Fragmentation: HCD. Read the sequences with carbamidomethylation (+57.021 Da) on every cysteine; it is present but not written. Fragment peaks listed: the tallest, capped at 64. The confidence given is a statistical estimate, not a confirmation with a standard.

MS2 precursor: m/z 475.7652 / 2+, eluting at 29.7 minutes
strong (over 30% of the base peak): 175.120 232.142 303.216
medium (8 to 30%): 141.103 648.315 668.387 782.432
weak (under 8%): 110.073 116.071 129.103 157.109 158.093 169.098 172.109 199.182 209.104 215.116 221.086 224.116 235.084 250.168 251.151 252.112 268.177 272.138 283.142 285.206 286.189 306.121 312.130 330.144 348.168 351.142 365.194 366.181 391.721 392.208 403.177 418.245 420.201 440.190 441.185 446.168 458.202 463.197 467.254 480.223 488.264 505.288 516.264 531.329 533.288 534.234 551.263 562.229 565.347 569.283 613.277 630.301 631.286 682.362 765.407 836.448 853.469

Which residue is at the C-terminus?
Arginine, symbol R.

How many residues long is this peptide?
Its length is 8 residues.

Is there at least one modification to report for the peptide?
None to report.

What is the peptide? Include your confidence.
PANHLDKR
Est. probability: 0.99
Alternative assignments: none

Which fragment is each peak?
| m/z | ion |
|---|---|
| 175.120 | y1 |
| 303.216 | y2 |
| 418.245 | y3 |
| 531.329 | y4 |
| 668.387 | y5 |
| 782.432 | y6 |
| 391.721 | y6²⁺ |
| 853.469 | y7 |
| 169.098 | b2 |
| 283.142 | b3 |
| 420.201 | b4 |
| 533.288 | b5 |
| 648.315 | b6 |
| 157.109 | y1-H2O |
| 158.093 | y1-NH3 |
| 285.206 | y2-H2O |
| 286.189 | y2-NH3 |
| 765.407 | y6-NH3 |
| 836.448 | y7-NH3 |
| 403.177 | b4-NH3 |
| 516.264 | b5-NH3 |
| 630.301 | b6-H2O |
| 631.286 | b6-NH3 |
| 141.103 | a2 |
| 392.208 | a4 |
| 505.288 | a5 |
| 467.254 | parent-NH3²⁺ |
| 224.116 | int(NH-CO) |
| 251.151 | int(HL) |
| 252.112 | int(NH) |
| 365.194 | int(NHL) |
| 366.181 | int(HLD) |
| 480.223 | int(NHLD) |
| 110.073 | imm. H |

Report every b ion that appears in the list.
b2, b3, b4, b5 and b6.

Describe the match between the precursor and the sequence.
The calculated m/z equals 475.7620; accordingly, the error equals +6.8 ppm.